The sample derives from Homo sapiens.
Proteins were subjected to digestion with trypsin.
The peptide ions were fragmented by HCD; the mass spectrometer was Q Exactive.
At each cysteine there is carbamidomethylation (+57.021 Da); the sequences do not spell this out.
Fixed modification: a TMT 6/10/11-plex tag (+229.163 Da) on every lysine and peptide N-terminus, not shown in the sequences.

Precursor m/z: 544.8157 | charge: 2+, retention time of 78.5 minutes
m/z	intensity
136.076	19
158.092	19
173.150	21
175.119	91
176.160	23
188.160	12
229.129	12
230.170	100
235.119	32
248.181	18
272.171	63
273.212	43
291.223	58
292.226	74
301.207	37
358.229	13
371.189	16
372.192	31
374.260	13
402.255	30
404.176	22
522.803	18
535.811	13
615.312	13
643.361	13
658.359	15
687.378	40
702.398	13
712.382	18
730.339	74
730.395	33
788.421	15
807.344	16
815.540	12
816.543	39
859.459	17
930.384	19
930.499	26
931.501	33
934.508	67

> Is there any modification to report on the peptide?
No, there is none to report.

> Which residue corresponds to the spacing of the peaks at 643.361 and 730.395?
A gap of 87.034 fits serine (S), residue mass 87.032.

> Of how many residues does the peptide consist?
9 amino acid residues.

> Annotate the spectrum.
158.092 -> y1-NH3 | 175.119 -> y1 | 229.129 -> y2-NH3 | 230.170 -> cleaved tag | 273.212 -> a1 | 301.207 -> b1 | 374.260 -> a2 | 402.255 -> b2 | 535.811 -> prec-H2O++ | 643.361 -> b5 | 687.378 -> y7 | 702.398 -> a6 | 712.382 -> b6-H2O | 730.395 -> b6 | 788.421 -> y8

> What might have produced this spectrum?
ATPSGSLAR
Certainty: confident
Next best: -